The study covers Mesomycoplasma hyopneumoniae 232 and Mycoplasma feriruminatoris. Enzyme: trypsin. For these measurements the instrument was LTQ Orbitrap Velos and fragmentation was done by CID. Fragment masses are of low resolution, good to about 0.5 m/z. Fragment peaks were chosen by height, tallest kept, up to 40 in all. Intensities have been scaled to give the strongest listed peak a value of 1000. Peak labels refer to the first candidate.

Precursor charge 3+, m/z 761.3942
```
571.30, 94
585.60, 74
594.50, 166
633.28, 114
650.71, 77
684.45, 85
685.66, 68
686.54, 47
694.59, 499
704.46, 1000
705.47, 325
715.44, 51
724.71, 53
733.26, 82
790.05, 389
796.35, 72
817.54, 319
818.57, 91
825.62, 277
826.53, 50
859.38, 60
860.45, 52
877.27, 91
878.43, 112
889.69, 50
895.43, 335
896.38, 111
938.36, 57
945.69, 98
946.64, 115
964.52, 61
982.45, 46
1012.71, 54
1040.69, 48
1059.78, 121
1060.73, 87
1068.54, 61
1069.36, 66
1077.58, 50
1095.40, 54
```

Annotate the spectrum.
y6 704.46; y7 817.54; y8 945.69; y10²⁺ 594.50; y12²⁺ 694.59; y14²⁺ 825.62; y15²⁺ 889.69; y16²⁺ 946.64; y18²⁺ 1040.69; b6 633.28; b7 796.35; b8 895.43; b9 982.45; b10 1095.40; b13²⁺ 733.26; b14²⁺ 790.05; b19²⁺ 1068.54; b8-NH3 878.43; b9-H2O 964.52; b10-H2O 1077.58; y9 or b19-H2O²⁺ 1059.78; y6 13C 705.47; y7 13C 818.57; b8 13C 896.38

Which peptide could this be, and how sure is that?
DSSTNQYVSIQNQIPSLFLK
Confidence: 99%

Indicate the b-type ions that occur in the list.
b6, b7, b8, b9, b10, b13, b14 and b19.

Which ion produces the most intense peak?
m/z 704.46 is due to y6, that is, the last 6 residues (PSLFLK), charge 1+.